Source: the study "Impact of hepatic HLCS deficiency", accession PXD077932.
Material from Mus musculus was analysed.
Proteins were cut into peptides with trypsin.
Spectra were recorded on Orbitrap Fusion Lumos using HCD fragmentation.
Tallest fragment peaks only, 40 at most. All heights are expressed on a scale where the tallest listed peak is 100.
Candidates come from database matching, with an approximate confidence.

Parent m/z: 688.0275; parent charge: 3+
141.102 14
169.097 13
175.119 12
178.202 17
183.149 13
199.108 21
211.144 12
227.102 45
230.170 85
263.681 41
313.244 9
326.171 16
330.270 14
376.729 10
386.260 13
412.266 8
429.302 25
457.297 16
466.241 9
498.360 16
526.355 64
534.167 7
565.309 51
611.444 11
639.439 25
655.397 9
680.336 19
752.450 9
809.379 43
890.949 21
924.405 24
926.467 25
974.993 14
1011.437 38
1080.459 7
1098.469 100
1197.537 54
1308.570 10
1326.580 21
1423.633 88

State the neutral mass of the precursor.
2061.061 Da, the result of (m/z minus 1.00728) times 3.

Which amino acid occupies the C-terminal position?
R, arginine.

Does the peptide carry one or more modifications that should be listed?
Yes. Present: a TMT 6/10/11-plex tag on K4.

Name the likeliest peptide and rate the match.
LPAK[TMT6plex]PEVSSDEDVQYR, high, 99%

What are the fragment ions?
y9 = 1098.469, y12 = 1423.633, cleaved tag = 230.170, PAK[TMT6plex] internal = 526.355, y10 = 1197.537, y4 = 565.309, PE internal = 227.102, y6 = 809.379, y8 = 1011.437, AK[TMT6plex] internal = 429.302, y14(2+) = 926.467, b4 = 639.439, y7 = 924.405, y11 = 1326.580, y13(2+) = 890.949, PE-CO internal = 199.108, y5 = 680.336, PEV internal = 326.171, PA-CO internal = 141.102, y15(2+) = 974.993, PA internal = 169.097, a2 = 183.149, y1 = 175.119, b2 = 211.144, a4 = 611.444, y11-H2O = 1308.570, y3 = 466.241, AK[TMT6plex]PE internal = 655.397, PAK[TMT6plex]PE internal = 752.450, y9-H2O = 1080.459

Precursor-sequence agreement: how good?
The calculated m/z comes out at 688.0267, for an error of +1.2 ppm.

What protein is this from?
Trifunctional enzyme subunit alpha, mitochondrial (Hadha, Q8BMS1), residues 661 to 676.

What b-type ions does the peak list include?
b2 and b4.